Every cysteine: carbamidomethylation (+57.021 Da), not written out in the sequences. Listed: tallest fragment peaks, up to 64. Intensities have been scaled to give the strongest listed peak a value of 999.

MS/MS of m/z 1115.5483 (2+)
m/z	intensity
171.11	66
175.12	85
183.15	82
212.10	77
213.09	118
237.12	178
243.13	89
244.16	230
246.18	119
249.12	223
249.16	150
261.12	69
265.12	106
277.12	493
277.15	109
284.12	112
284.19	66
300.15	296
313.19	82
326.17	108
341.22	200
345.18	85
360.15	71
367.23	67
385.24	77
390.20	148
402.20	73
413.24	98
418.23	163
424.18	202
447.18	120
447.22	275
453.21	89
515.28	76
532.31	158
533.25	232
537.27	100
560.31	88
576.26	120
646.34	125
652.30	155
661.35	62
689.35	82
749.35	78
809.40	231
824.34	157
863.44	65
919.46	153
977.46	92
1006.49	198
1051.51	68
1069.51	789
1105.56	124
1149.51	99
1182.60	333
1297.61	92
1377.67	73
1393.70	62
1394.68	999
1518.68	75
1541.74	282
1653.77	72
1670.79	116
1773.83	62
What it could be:
* FELGLEFPN(deam)LPYYIDGDVK [high]
Calculated monoisotopic mass: 2229.0882 Da
Explained intensity: 70%
Backbone bonds with an ion: 14 of 18
Protein: Glutathione S-transferase class-mu 26 kDa isozyme (P08515)
Protein positions: 46-64
Taxon: Schistosoma japonicum
Neutral mass: 2229.082 Da
Labelled peaks:
1394.68 → y(12)+
1069.51 → y(9)+
277.12 → b(2)+
1182.60 → y(10)+
300.15 → int ELG
1541.74 → y(13)+
447.22 → b(4)+
533.25 → y(5)+
809.40 → y(7)+
249.12 → a(2)+
424.18 → int PYY
418.23 → y(4)+
532.31 → a(5)+
652.30 → int PYYID
249.16 → int YI-CO
390.20 → b(3)+
646.34 → y(6)+
246.18 → y(2)+
213.09 → int PN(deam)
1670.79 → y(14)+
277.15 → int YI
326.17 → int PN(deam)L
537.27 → int LPYY
413.24 → int ELGL
1297.61 → y(11)+
243.13 → int EL
560.31 → b(5)+
689.35 → b(6)+
749.35 → int PN(deam)LPYY
1653.77 → y(14)-NH3+
360.15 → int FPN(deam)
261.12 → int PY
1051.51 → y(9)-H2O+
284.19 → int LGL
171.11 → int LG
661.35 → a(6)+

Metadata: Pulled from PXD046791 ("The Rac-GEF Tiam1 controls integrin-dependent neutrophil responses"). This sample is of Mus musculus origin. Sample conditions: material: neutrophils; treatment: fMLP; bait GST-Rac1-G15A; extract: GST-Rac1-G15A pull-down, high-pH reversed-phase fractions. Proteins were digested with trypsin. Setup: Orbitrap Fusion Lumos, HCD.